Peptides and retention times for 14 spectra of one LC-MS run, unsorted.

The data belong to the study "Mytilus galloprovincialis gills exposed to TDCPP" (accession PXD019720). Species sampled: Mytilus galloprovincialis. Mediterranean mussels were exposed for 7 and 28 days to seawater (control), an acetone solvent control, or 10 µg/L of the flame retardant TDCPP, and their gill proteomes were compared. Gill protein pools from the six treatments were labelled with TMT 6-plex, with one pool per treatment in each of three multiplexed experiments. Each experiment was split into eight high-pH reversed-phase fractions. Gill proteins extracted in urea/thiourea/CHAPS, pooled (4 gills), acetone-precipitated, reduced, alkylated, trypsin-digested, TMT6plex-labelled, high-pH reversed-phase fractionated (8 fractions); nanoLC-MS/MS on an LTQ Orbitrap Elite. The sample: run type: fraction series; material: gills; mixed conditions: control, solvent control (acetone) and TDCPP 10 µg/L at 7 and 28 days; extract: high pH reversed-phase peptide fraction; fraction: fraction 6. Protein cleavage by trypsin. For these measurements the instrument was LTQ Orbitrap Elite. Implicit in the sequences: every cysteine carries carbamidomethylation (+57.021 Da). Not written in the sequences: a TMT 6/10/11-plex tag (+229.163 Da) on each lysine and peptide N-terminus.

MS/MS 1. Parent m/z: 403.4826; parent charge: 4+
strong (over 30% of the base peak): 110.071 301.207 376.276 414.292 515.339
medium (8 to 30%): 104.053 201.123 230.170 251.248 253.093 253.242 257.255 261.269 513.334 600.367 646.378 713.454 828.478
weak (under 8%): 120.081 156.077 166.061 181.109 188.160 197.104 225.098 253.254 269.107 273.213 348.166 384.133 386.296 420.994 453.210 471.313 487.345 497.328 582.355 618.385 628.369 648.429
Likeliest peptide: ALTMHDISHK (firm)
Peaks accounted for:
y1: 376.276
y2: 513.334
y3: 600.367
y4: 713.454
y5: 828.478
b1: 301.207
b2: 414.292
b3: 515.339
b4: 646.378
y3-H2O: 582.355
b3-H2O: 497.328
b4-H2O: 628.369
a1: 273.213
a2: 386.296
a3: 487.345
a4: 618.385
internal SH-CO: 197.104
internal IS: 201.123
internal SH: 225.098
internal HD: 253.093
internal MH: 269.107
internal MHD: 384.133
internal HDIS: 453.210
immonium M: 104.053
immonium H: 110.071
whole tag: 230.170
Recorded at 73.0 min

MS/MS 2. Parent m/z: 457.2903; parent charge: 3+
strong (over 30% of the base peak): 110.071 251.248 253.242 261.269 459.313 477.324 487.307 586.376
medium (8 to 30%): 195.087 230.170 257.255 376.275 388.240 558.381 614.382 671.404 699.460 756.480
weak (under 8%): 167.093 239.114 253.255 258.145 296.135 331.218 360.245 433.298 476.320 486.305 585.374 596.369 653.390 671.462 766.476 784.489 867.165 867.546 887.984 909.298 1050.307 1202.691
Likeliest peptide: TGVVIGHTK (firm)
Peaks accounted for:
y1: 376.275
y2: 477.324
y3: 614.382
y4: 671.404
y5: 784.489
b1: 331.218
b2: 388.240
b3: 487.307
b4: 586.376
b5: 699.460
b6: 756.480
y3-H2O: 596.369
y4-H2O: 653.390
y5-H2O: 766.476
a2: 360.245
a3: 459.313
a4: 558.381
a5: 671.462
internal GH-CO: 167.093
internal GH: 195.087
internal HT: 239.114
internal GHT: 296.135
immonium H: 110.071
whole tag: 230.170
Recorded at 60.1 min

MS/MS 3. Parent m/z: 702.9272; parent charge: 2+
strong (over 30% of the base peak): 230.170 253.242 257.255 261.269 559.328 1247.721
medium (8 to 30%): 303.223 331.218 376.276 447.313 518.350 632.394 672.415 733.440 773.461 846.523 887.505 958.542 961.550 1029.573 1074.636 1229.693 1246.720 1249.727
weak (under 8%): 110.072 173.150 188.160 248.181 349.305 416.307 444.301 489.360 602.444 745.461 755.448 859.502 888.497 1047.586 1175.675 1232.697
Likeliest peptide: TLDLTNAAK (firm)
Peaks accounted for:
y1: 376.276
y2: 447.313
y3: 518.350
y4: 632.394
y5: 733.440
y6: 846.523
y7: 961.550
y8: 1074.636
b1: 331.218
b2: 444.301
b3: 559.328
b4: 672.415
b5: 773.461
b6: 887.505
b7: 958.542
b8: 1029.573
b5-H2O: 755.448
a1: 303.223
a2: 416.307
a5: 745.461
whole tag: 230.170
Recorded at 107.3 min

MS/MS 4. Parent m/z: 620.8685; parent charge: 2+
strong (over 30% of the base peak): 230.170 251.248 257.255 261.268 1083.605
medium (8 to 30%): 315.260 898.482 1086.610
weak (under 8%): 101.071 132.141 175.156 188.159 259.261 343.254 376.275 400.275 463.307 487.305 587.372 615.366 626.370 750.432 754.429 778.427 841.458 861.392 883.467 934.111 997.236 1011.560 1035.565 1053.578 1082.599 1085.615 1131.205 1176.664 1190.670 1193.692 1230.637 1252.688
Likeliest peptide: IGSQYSK (firm)
Peaks accounted for:
y1: 376.275
y2: 463.307
y3: 626.370
y4: 754.429
y5: 841.458
y6: 898.482
b1: 343.254
b2: 400.275
b3: 487.305
b4: 615.366
b5: 778.427
a1: 315.260
a4: 587.372
a5: 750.432
immonium Q: 101.071
whole tag: 230.170
Recorded at 73.2 min

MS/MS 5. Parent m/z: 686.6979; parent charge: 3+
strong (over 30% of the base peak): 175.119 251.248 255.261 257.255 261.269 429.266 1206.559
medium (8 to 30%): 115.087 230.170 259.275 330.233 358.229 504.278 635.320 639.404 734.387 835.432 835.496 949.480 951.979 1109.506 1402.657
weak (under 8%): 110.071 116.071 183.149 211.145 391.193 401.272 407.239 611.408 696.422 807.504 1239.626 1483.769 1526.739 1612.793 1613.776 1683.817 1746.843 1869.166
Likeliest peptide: QAPLGRPCNTVMLSER (firm)
Peaks accounted for:
y1: 175.119
y3: 391.193
y4: 504.278
y5: 635.320
y6: 734.387
y7: 835.432
y8: 949.480
y9: 1109.506
y10: 1206.559
b1: 358.229
b2: 429.266
b4: 639.404
b5: 696.422
y12-NH3: 1402.657
y14-NH3: 1612.793
y15-NH3: 1683.817
b6-NH3: 835.496
a1: 330.233
a2: 401.272
a4: 611.408
internal PL-CO: 183.149
internal PL: 211.145
whole tag: 230.170
Recorded at 86.1 min

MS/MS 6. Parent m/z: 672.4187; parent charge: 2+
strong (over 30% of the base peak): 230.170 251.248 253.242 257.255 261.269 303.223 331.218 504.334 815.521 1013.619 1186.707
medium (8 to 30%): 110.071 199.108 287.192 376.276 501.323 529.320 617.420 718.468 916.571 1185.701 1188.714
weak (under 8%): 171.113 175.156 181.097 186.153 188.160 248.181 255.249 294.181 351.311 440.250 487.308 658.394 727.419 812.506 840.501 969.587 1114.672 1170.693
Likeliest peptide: TPTPTIQK (firm)
Peaks accounted for:
y1: 376.276
y2: 504.334
y3: 617.420
y4: 718.468
y5: 815.521
y6: 916.571
y7: 1013.619
b1: 331.218
b3: 529.320
b5: 727.419
b6: 840.501
y2-NH3: 487.308
a1: 303.223
a3: 501.323
a6: 812.506
internal PTIQ: 440.250
whole tag: 230.170
Recorded at 81.9 min

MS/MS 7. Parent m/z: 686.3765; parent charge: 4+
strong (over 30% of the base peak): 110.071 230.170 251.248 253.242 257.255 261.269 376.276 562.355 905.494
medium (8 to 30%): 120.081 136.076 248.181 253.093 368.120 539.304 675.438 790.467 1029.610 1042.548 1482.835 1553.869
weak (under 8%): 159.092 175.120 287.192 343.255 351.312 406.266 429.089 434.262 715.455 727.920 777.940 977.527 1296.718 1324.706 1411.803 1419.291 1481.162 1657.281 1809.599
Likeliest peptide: YLKEQAYGAAFHDDLWK (firm)
Peaks accounted for:
y1: 376.276
y2: 562.355
y3: 675.438
y4: 790.467
y5: 905.494
y6: 1042.548
b8: 1411.803
b9: 1482.835
b10: 1553.869
internal HDD: 368.120
immonium H: 110.071
immonium F: 120.081
immonium Y: 136.076
immonium W: 159.092
whole tag: 230.170
Recorded at 143.5 min

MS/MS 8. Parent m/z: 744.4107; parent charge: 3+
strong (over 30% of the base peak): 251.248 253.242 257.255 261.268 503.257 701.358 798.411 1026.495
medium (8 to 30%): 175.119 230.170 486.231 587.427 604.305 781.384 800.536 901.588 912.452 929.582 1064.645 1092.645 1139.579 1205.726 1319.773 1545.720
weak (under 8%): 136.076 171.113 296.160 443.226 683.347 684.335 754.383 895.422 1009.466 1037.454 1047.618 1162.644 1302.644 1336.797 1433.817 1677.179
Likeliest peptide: KVNEYLNNPPTPGSSR (firm)
Peaks accounted for:
y1: 175.119
y5: 503.257
y6: 604.305
y7: 701.358
y8: 798.411
y9: 912.452
y10: 1026.495
y11: 1139.579
y12: 1302.644
y14: 1545.720
b1: 587.427
b3: 800.536
b4: 929.582
b5: 1092.645
b6: 1205.726
b7: 1319.773
b8: 1433.817
y5-NH3: 486.231
y7-H2O: 683.347
y7-NH3: 684.335
y8-NH3: 781.384
y9-NH3: 895.422
y10-NH3: 1009.466
a4: 901.588
a5: 1064.645
internal PPT: 296.160
immonium Y: 136.076
whole tag: 230.170
Recorded at 89.4 min

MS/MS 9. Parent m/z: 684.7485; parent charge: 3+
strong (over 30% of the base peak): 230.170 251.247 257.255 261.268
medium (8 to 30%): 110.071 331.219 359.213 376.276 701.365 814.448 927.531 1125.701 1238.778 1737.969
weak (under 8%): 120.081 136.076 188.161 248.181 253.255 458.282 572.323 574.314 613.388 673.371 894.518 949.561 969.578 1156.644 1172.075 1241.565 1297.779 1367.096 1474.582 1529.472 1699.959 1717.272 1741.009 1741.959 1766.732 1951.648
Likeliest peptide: EVNELLTQYKK (firm)
Peaks accounted for:
y1: 376.276
y5: 1125.701
y6: 1238.778
b1: 359.213
b2: 458.282
b3: 572.323
b4: 701.365
b5: 814.448
b6: 927.531
b8: 1156.644
a1: 331.219
a4: 673.371
immonium Y: 136.076
whole tag: 230.170
Recorded at 124.5 min

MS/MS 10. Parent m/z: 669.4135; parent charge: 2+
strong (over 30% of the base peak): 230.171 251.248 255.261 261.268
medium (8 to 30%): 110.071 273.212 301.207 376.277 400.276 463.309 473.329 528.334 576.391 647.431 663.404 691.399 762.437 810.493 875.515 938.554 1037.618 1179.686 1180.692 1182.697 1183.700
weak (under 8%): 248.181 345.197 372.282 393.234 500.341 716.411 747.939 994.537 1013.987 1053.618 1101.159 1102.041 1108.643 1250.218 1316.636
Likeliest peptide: AVQYALSK (firm)
Peaks accounted for:
y1: 376.277
y2: 463.309
y3: 576.391
y4: 647.431
y5: 810.493
y6: 938.554
y7: 1037.618
b1: 301.207
b2: 400.276
b3: 528.334
b4: 691.399
b5: 762.437
b6: 875.515
a1: 273.212
a2: 372.282
a3: 500.341
a4: 663.404
whole tag: 230.171
Recorded at 103.0 min

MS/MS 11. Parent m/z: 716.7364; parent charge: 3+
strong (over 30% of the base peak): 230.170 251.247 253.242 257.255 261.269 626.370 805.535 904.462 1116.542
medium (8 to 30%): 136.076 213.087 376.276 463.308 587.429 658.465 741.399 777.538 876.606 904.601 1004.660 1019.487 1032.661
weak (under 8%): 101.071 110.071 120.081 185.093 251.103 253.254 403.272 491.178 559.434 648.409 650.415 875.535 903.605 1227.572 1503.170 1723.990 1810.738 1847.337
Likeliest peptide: KAFVQPDYDYSK (firm)
Peaks accounted for:
y1: 376.276
y2: 463.308
y3: 626.370
y4: 741.399
y5: 904.462
y6: 1019.487
y7: 1116.542
b1: 587.429
b2: 658.465
b3: 805.535
b3++: 403.272
b4: 904.601
b5: 1032.661
y8-NH3: 1227.572
a1: 559.434
a3: 777.538
a4: 876.606
a5: 1004.660
internal PD-CO: 185.093
internal PD: 213.087
internal YS: 251.103
internal PDYD: 491.178
immonium Q: 101.071
immonium F: 120.081
immonium Y: 136.076
whole tag: 230.170
Recorded at 107.7 min

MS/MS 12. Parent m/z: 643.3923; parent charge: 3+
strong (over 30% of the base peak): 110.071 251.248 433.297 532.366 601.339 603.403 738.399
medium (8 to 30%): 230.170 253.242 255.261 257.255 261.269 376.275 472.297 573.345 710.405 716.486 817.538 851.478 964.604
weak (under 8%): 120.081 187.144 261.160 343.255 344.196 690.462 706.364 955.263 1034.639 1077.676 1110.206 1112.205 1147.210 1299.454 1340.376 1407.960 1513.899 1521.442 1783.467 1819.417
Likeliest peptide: IEEHILFTIAVGK (firm)
Peaks accounted for:
y1: 376.275
y2: 433.297
y3: 532.366
y4: 603.403
y5: 716.486
y6: 817.538
y7: 964.604
b1: 343.255
b2: 472.297
b3: 601.339
b4: 738.399
b5: 851.478
a3: 573.345
a4: 710.405
internal LF: 261.160
immonium H: 110.071
immonium F: 120.081
whole tag: 230.170
Recorded at 167.8 min

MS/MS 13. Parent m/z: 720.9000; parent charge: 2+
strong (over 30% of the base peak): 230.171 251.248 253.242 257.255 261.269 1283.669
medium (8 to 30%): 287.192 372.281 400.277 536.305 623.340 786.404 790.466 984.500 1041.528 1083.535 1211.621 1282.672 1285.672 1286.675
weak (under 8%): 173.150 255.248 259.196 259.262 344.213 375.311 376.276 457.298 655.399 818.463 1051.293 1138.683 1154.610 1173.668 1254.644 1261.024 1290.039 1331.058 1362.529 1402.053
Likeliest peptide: GIGPTYSCK (firm)
Peaks accounted for:
y1: 376.276
y2: 536.305
y3: 623.340
y4: 786.404
y6: 984.500
y7: 1041.528
y8: 1154.610
b1: 287.192
b2: 400.277
b3: 457.298
b5: 655.399
b6: 818.463
a1: 259.196
a2: 372.281
a6: 790.466
whole tag: 230.171
Recorded at 83.3 min

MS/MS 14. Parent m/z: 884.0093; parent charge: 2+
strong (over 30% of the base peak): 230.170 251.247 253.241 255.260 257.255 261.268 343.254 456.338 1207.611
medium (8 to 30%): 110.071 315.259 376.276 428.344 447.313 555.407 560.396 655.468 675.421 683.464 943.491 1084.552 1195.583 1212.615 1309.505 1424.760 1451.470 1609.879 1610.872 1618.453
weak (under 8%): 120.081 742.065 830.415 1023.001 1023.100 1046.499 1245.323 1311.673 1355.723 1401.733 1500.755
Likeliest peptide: ILVQYMDDLAK (firm)
Peaks accounted for:
y1: 376.276
y2: 447.313
y3: 560.396
y4: 675.421
y7: 1084.552
y8: 1212.615
y9: 1311.673
y10: 1424.760
b1: 343.254
b2: 456.338
b3: 555.407
b4: 683.464
b8: 1207.611
y8-NH3: 1195.583
a1: 315.259
a2: 428.344
a4: 655.468
whole tag: 230.170
Recorded at 190.0 min